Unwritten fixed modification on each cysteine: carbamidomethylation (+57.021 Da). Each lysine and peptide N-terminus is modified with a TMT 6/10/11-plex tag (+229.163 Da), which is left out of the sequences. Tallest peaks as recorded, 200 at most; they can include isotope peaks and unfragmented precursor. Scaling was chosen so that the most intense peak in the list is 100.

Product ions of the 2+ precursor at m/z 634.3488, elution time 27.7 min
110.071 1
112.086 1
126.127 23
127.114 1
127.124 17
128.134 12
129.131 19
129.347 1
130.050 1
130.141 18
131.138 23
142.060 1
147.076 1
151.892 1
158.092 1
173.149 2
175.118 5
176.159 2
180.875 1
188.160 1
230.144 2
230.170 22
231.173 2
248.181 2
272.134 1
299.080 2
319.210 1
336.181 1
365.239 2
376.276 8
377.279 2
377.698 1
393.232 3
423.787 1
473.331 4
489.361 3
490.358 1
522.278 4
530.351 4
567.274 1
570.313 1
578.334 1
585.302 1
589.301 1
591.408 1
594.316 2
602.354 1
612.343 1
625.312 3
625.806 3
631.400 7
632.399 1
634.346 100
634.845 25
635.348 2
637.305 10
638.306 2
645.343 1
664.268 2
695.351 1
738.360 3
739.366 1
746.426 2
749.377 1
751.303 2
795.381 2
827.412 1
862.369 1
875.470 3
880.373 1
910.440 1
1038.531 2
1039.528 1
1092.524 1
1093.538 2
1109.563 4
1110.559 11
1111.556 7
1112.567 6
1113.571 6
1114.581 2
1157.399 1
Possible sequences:
1. YEDTGPK: confident, 99%
Mods: only the fixed ones | Calculated mass: 1266.6862 Da | Share of listed intensity explained: 46% | Backbone bonds with an ion: 6 of 6 | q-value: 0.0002 | Protein: Calmegin (Clgn, P52194) | Observed mass: 1266.683 Da
Fragment annotation: 126.127 = reporter, 127.124 = reporter, 128.134 = reporter, 129.131 = reporter, 130.141 = reporter, 131.138 = reporter, 230.170 = cleaved tag, 231.173 = cleaved tag 13C, 365.239 = a1, 376.276 = y1, 377.279 = y1 13C, 393.232 = b1, 473.331 = y2, 522.278 = b2, 530.351 = y3, 631.400 = y4, 632.399 = y4 13C, 637.305 = b3, 638.306 = b3 13C, 738.360 = b4, 739.366 = b4 13C, 746.426 = y5, 795.381 = b5, 875.470 = y6

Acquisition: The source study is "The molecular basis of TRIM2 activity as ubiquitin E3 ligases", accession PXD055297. The study's record names Homo sapiens and Mus musculus. Experimental condition: method: TMT isobaric labelling, high pH reversed-phase fractionation, nanoLC-MS/MS DDA; fraction: fraction 7. Proteins were proteolysed with trypsin. The data were collected using HCD fragmentation.